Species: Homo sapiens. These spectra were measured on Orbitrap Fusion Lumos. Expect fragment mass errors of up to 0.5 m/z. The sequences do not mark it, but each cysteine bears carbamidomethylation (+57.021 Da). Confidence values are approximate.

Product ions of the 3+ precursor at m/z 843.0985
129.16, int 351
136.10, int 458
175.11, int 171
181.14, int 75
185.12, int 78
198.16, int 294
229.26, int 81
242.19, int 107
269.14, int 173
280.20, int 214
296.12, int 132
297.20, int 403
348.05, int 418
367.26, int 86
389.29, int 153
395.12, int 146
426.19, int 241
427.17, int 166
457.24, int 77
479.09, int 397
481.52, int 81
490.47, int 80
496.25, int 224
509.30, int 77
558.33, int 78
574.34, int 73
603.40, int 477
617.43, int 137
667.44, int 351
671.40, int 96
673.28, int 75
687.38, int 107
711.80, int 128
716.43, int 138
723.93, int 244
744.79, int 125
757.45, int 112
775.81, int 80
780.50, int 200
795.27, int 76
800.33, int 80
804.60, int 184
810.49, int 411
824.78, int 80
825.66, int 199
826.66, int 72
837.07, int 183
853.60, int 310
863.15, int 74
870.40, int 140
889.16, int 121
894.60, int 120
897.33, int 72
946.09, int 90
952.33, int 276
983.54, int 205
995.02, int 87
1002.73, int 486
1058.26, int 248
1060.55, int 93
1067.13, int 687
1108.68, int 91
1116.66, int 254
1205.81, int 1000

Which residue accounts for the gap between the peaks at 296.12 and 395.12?
Observed 99.00, residue mass 99.07, matched to valine (V).

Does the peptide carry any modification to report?
Yes. The peptide carries the following: phosphorylation on S1.

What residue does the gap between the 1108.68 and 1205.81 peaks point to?
Delta = 97.13; match: proline (P) (residue mass 97.05).

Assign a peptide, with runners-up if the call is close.
S(ph)QVETDDLILKPGVVHVIDVDR (confident, 99%)

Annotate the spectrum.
[(175.11, "y1"), (389.29, "y3"), (617.43, "y5"), (716.43, "y6"), (853.60, "y7"), (1108.68, "y10"), (1205.81, "y11"), (603.40, "y11++"), (667.44, "y12++"), (723.93, "y13++"), (780.50, "y14++"), (837.07, "y15++"), (894.60, "y16++"), (952.33, "y17++"), (1002.73, "y18++"), (1067.13, "y19++"), (1116.66, "y20++"), (296.12, "b2"), (395.12, "b3"), (1058.26, "y19-H2O++"), (198.16, "b2-H3PO4"), (297.20, "b3-H3PO4"), (426.19, "b4-H3PO4"), (757.45, "b7-H3PO4"), (870.40, "b8-H3PO4"), (983.54, "b9-H3PO4"), (367.26, "a3"), (496.25, "a4"), (810.49, "precursor-H3PO4+++")]

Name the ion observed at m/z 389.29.
Peak at m/z 389.29, assigned y3: the last 3 residues (VDR), charge 1+.

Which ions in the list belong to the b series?
b2 and b3.

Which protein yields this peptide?
Aquaporin-4 (AQP4, P55087), residues 285 to 306.

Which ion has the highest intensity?
Identity of m/z 1205.81: y11 - the last 11 residues (PGVVHVIDVDR), charge 1+.